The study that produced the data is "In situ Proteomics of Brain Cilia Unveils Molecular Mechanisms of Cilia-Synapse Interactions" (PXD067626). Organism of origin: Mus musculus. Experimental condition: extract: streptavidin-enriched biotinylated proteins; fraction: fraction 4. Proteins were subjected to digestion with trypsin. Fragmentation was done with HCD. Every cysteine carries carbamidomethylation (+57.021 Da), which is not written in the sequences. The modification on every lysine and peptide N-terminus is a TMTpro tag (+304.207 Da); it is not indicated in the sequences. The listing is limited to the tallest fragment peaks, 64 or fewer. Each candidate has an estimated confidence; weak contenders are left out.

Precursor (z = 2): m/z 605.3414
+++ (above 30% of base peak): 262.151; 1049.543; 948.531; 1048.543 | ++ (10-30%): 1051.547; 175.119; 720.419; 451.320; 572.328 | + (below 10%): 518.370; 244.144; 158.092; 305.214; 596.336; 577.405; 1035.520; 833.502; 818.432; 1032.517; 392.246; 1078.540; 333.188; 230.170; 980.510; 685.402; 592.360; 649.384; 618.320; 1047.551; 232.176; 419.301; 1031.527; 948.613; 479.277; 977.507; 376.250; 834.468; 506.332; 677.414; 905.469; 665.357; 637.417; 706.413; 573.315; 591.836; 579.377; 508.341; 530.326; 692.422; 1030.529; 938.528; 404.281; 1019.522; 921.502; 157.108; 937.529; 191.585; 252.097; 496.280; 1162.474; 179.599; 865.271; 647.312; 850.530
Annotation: y1 +R (175.119), y2 +S (262.151), y6 (618.320), y8 +SI (818.432), b1 +S (392.246), b2 +S (479.277), b3 +I (592.360), b4 +G (649.384), b5 +A (720.419), b6 +I (833.502), b7 +D (948.531), y1-H2O (157.108), y1-NH3 (158.092), a5 (692.422), parent-H2O++ (596.336), intact tag (305.214)
Sequence: SSIGAIDSR
Certainty: 0.99
Elemental formula: C44[13C]7H89N13[15N]2O18
Theoretical neutral mass: 1208.6686 Da
Precursor mass error: -0.3 ppm
Bonds covered: 8 of 8
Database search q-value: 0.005
Protein's organism: Mus musculus
Peptide ends: one end was not made by the enzyme